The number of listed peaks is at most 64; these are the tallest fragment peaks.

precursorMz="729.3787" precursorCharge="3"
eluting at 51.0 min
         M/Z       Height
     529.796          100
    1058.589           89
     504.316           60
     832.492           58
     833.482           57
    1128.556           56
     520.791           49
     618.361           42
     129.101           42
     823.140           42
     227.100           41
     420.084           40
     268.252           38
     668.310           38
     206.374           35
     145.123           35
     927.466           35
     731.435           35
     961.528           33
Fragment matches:
m/z 129.101: y1-H2O
m/z 227.100: internal-PE
m/z 504.316: y4
m/z 520.791: y9-H2O++
m/z 529.796: y9++
m/z 618.361: y5
m/z 668.310: b7-NH3
m/z 731.435: y6
m/z 832.492: y7
m/z 927.466: b9
m/z 961.528: y8
m/z 1058.589: y9
m/z 1128.556: b11
Call: GKGGWQALESNPETINPFLK [fairly high]
Elemental formula: C99H152N26O30
Precursor error: -1.1 ppm
Protein match: Ubiquitin carboxyl-terminal hydrolase (ubh-3, Q965V9)
Organism: Caenorhabditis elegans
Observed mass: 2185.114 Da

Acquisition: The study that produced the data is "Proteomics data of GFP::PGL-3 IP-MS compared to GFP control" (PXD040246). Species: Caenorhabditis elegans. Sample details: material: embryos; treatment: heat stress (26 °C); extract: GFP-Trap immunoprecipitation. For digestion, trypsin was used. MS instrument: Orbitrap Exploris 480 | fragmentation: HCD.